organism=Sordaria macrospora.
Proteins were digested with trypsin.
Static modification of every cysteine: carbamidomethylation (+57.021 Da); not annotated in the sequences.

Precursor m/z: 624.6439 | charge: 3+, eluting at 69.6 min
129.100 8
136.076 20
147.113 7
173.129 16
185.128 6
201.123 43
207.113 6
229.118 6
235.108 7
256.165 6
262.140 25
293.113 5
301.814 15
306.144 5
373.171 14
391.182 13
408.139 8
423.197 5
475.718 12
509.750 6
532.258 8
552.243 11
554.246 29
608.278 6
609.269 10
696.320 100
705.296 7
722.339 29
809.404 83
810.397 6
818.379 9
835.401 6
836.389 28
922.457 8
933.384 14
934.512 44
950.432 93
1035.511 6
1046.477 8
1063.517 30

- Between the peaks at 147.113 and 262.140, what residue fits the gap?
  Taking the difference yields 115.027, in agreement with aspartate (D), residue mass 115.027.

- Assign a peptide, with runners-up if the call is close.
  DLGHEGLNNLLAAYEDK
Estimated confidence: 99%

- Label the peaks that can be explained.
  y(1)+ +K 147.113, y(2)+ +D 262.140, y(3)+ +E 391.182, y(4)+ +Y 554.246, y(6)+ +AA 696.320, y(7)+ +L 809.404, b(2)+ +DL 229.118, b(4)+ +GH 423.197, b(5)+ +E 552.243, b(8)+ +GLN 836.389, b(9)+ +N 950.432, b(9)++ 475.718, b(10)+ +L 1063.517, b(10)++ 532.258, y(3)-H2O+ 373.171, b(8)-H2O+ 818.379, a(2)+ 201.123, internal LA 185.128, internal AY-CO 207.113, internal AY 235.108, internal LAA 256.165, internal YE 293.113, internal AAY 306.144, internal YED 408.139, immonium Y 136.076